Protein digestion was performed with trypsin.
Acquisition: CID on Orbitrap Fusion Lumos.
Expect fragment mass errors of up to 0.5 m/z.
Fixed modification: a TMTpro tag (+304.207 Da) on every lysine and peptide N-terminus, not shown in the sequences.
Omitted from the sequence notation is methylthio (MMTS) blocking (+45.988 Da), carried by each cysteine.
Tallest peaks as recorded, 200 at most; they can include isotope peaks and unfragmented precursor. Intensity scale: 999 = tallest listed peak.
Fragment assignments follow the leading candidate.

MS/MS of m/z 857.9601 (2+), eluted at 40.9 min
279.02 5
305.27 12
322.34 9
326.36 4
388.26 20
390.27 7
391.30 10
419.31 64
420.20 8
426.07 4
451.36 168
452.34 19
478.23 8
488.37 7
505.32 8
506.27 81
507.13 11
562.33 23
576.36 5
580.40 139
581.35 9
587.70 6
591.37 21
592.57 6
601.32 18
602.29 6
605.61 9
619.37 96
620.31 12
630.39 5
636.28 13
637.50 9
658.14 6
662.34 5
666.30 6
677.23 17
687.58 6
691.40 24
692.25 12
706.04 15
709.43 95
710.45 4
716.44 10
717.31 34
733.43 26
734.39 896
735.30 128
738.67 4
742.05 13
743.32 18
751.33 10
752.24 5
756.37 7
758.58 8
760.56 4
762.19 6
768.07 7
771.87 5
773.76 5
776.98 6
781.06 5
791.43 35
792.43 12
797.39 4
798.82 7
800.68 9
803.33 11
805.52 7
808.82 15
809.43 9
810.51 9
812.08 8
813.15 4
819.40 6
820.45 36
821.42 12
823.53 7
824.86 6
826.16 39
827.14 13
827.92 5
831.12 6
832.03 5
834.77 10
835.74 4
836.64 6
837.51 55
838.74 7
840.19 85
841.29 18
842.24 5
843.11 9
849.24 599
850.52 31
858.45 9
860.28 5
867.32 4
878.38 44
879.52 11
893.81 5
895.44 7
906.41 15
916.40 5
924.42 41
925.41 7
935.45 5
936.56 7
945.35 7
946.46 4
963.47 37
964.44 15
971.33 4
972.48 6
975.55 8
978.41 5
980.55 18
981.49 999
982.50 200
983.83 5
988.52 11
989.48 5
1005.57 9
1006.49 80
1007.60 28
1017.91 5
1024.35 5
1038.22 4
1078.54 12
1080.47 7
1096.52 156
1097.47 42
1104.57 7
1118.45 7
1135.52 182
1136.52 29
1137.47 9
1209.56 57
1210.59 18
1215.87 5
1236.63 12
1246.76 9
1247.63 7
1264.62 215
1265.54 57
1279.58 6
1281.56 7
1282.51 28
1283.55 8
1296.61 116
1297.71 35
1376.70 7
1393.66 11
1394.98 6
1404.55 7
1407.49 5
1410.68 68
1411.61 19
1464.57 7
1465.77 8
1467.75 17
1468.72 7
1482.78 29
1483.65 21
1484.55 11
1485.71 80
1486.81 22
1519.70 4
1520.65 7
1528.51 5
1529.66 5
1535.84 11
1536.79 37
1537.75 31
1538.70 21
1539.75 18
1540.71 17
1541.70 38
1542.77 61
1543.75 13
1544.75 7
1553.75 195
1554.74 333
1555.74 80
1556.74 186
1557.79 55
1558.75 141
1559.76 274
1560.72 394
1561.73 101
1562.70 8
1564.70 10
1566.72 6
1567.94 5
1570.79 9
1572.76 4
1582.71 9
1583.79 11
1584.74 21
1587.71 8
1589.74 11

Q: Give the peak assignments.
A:
ion	m/z
y(1)	451.36
y(2)	580.40
y(3)	709.43
y(4)	837.51
y(5)	924.42
y(6)	981.49
y(7)	1096.52
y(8)	1209.56
y(9)	1296.61
b(1)	419.31
b(2)	506.27
b(3)	619.37
b(4)	734.39
b(5)	791.43
b(6)	878.38
b(7)	1006.49
b(8)	1135.52
b(9)	1264.62
y(2)-18	562.33
y(3)-18	691.40
y(4)-17	820.45
y(6)-18	963.47
b(4)-17	717.31
a(3)	591.37
a(6)	850.52
prec-18^2	849.24
b(1)+i	420.20
y(1)+i	452.34
b(2)+i	507.13
y(2)+i	581.35
b(3)+i	620.31
y(3)-18+i	692.25
y(3)+i	710.45
b(4)+i	735.30
b(5)+i	792.43
y(4)-17+i	821.42
b(6)+i	879.52
y(5)+i	925.41
y(6)-18+i	964.44
y(6)+i	982.50
b(7)+i	1007.60
y(7)+i	1097.47
b(8)+i	1136.52
y(8)+i	1210.59
b(9)+i	1265.54
y(9)+i	1297.71

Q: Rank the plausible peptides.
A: NSLDGSQEEK
ID confidence: 99%

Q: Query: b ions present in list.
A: b1, b2, b3, b4, b5, b6, b7, b8 and b9.

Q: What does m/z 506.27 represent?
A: m/z: 506.27 | Ion: b(2) | Description: the first 2 residues (NS), charge 1+